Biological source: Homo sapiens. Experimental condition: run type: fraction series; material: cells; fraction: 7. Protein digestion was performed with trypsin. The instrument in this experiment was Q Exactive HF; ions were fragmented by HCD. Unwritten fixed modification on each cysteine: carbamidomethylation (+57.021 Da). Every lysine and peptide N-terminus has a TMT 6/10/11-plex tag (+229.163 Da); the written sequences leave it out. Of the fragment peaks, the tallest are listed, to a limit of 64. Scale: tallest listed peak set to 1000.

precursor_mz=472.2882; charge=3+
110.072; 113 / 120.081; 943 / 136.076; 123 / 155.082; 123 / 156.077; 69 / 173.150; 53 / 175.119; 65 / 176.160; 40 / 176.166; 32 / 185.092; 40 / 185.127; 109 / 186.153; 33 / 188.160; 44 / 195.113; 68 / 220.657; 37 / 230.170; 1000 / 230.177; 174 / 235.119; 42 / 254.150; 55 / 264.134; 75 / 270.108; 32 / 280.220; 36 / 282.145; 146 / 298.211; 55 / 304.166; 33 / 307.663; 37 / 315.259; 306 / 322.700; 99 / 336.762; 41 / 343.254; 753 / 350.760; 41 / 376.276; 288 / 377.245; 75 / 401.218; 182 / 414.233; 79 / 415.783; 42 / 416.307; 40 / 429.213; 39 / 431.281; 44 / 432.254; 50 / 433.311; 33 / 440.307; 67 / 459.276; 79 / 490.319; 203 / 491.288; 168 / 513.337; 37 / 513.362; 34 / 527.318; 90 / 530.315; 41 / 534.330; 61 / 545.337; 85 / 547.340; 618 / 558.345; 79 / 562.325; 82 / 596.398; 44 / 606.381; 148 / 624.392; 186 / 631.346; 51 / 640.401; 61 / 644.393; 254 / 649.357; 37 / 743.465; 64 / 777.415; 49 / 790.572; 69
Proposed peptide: LPPSFPGNK
Probability: 0.99
Elemental formula: C61[13C]8H109N13[15N]2O16
Theoretical neutral mass: 1413.8386 Da
Bonds covered: 7 of 8
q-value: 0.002
Organism: Homo sapiens
Fragment ions:
110.072; 113 unassigned / 120.081; 943 imm(F) / 136.076; 123 unassigned / 155.082; 123 PG internal / 156.077; 69 unassigned / 173.150; 53 unassigned / 175.119; 65 unassigned / 176.160; 40 unassigned / 176.166; 32 unassigned / 185.092; 40 PS internal / 185.127; 109 unassigned / 186.153; 33 unassigned / 188.160; 44 unassigned / 195.113; 68 PP internal / 220.657; 37 unassigned / 230.170; 1000 tag ion / 230.177; 174 unassigned / 235.119; 42 unassigned / 254.150; 55 unassigned / 264.134; 75 PPS-H2O internal / 270.108; 32 unassigned / 280.220; 36 unassigned / 282.145; 146 PPS internal / 298.211; 55 unassigned / 304.166; 33 unassigned / 307.663; 37 unassigned / 315.259; 306 a1 / 322.700; 99 y4^2 / 336.762; 41 unassigned / 343.254; 753 b1 / 350.760; 41 unassigned / 376.276; 288 y1 / 377.245; 75 unassigned / 401.218; 182 unassigned / 414.233; 79 unassigned / 415.783; 42 unassigned / 416.307; 40 unassigned / 429.213; 39 PPSF internal / 431.281; 44 unassigned / 432.254; 50 unassigned / 433.311; 33 unassigned / 440.307; 67 b2 / 459.276; 79 unassigned / 490.319; 203 y2 / 491.288; 168 unassigned / 513.337; 37 unassigned / 513.362; 34 unassigned / 527.318; 90 unassigned / 530.315; 41 y3-NH3 / 534.330; 61 unassigned / 545.337; 85 unassigned / 547.340; 618 y3 / 558.345; 79 unassigned / 562.325; 82 unassigned / 596.398; 44 a4 / 606.381; 148 b4-H2O / 624.392; 186 b4 / 631.346; 51 unassigned / 640.401; 61 unassigned / 644.393; 254 y4 / 649.357; 37 unassigned / 743.465; 64 unassigned / 777.415; 49 unassigned / 790.572; 69 unassigned